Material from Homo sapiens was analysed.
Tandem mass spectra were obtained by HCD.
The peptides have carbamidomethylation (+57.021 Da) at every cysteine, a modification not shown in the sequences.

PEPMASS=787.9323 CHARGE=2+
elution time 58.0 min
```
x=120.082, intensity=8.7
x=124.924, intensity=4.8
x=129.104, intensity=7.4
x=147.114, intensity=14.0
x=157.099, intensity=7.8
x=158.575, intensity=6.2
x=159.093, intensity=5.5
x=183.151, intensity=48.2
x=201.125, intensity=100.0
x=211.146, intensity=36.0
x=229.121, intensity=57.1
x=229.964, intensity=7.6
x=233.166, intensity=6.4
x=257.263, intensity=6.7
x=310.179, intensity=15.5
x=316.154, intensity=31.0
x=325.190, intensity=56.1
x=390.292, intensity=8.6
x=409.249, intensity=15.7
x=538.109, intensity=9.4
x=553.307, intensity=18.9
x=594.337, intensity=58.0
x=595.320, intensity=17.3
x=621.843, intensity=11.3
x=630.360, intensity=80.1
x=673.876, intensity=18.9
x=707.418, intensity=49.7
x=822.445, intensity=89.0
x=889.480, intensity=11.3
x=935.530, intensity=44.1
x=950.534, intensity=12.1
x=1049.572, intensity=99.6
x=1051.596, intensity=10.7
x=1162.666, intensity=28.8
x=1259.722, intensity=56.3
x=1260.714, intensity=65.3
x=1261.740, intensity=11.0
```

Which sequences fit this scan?
DLSPLNLDIGQVYK, probability 0.99

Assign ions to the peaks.
201.13 is a2+ | 1049.57 is y9+ | 822.45 is y7+ | 630.36 is y11++ | 594.34 is y5+ | 229.12 is b2+ | 1259.72 is y11+ | 325.19 is int(PLN) | 707.42 is y6+ | 183.15 is int(PL-CO) | 935.53 is y8+ | 211.15 is int(PL) | 316.15 is b3+ | 1162.67 is y10+ | 673.88 is y12++ | 553.31 is int(PLNLD) | 409.25 is y3+ | 310.18 is y2+ | 147.11 is y1+ | 621.84 is y11-NH3++ | 129.10 is y1-H2O+

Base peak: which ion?
Peak m/z 201.125 -> a2+: the first 2 residues (DL), charge 1+, minus CO.

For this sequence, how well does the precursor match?
The calculated m/z comes out at 787.9249, for an error of +9.4 ppm.

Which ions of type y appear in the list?
y1, y2, y3, y5, y6, y7, y8, y9, y10, y11 and y12.